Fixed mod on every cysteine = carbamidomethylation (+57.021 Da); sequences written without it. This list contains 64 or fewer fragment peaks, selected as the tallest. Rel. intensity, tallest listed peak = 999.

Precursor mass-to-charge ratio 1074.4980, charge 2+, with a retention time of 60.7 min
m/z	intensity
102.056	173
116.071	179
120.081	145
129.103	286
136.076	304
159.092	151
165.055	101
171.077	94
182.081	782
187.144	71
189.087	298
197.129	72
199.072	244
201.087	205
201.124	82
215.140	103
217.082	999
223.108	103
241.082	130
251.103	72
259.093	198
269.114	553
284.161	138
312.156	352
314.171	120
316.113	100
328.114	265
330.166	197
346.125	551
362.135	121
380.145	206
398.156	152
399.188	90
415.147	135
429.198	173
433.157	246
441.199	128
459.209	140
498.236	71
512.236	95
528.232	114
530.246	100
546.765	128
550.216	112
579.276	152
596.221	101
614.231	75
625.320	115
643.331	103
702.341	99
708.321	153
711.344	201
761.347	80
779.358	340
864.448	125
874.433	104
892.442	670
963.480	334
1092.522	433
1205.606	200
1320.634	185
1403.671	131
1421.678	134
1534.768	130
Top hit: KTSFDEAIAELDTLSEESY
Conf.: 99%
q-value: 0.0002
Observed mass: 2146.981 Da
Order taken from the database: K1-D5, S15-E16
Explained peaks:
102.056,imm E
120.081,imm F
136.076,imm Y
171.077,internal TS-H2O
182.081,y1
187.144,internal TL-CO
189.087,internal TS
197.129,internal TL-H2O
199.072,internal DT-H2O
201.087,internal EA
201.124,internal LS
215.140,internal TL
217.082,internal DT
241.082,internal EE-H2O
251.103,y2-H2O
259.093,internal EE
269.114,y2
312.156,internal LDT-H2O
314.171,internal EAI
316.113,internal DEA
328.114,internal SEE-H2O
330.166,internal LDT
346.125,internal SEE
380.145,y3-H2O
398.156,y3
429.198,internal DEAI
433.157,internal SEES
459.209,internal ELDT
546.765,b10²⁺
579.276,b5
596.221,y5-H2O
614.231,y5
702.341,b13-H2O²⁺
708.321,b6
711.344,b13²⁺
761.347,b7-H2O
779.358,b7
864.448,a8
874.433,b8-H2O
892.442,b8
963.480,b9
1092.522,b10
1205.606,b11
1320.634,b12
1403.671,b13-H2O
1421.678,b13
1534.768,b14

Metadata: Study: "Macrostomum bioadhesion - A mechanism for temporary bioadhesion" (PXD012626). The sample analysed here came from Macrostomum lignano. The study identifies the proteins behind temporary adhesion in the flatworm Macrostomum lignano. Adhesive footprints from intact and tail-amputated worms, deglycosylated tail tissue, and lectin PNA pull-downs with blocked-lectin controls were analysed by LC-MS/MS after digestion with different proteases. Experimental condition: strain: DV1; material: tail tissue; extract: deglycosylated. The sample was digested using Lys-N. Spectra from Q Exactive, fragmentation method HCD.